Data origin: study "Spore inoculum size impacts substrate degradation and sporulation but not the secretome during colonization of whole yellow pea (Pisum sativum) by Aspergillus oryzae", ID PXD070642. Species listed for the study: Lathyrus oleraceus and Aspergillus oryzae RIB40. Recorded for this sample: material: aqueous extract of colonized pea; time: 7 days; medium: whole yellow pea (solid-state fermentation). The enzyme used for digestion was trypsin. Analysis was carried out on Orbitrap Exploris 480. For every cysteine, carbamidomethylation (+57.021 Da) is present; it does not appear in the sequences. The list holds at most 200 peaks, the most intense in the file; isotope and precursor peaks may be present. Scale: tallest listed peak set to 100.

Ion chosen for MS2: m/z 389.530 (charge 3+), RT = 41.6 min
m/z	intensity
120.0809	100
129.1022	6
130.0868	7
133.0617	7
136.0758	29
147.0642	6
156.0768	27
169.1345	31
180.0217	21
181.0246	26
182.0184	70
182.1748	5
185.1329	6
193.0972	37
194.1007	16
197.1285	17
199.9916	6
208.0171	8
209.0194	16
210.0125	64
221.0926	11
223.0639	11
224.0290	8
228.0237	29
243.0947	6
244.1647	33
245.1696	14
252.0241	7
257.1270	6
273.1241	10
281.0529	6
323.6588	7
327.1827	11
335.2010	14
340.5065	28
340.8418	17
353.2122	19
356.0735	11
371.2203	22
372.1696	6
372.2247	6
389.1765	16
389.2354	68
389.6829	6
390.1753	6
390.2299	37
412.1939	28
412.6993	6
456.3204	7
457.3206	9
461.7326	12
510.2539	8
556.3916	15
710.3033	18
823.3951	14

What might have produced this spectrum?
FPVLGHQMTH
Estimated confidence: 99%
Alternatives: none

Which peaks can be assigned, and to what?
156.0768,y1
257.1270,y2
710.3033,y6
823.3951,y7
412.1939,y7++
461.7326,y8++
510.2539,y9++
340.5065,y9+++
120.0809,imm F
340.8418,y9+++ M+1
412.6993,y7++ M+1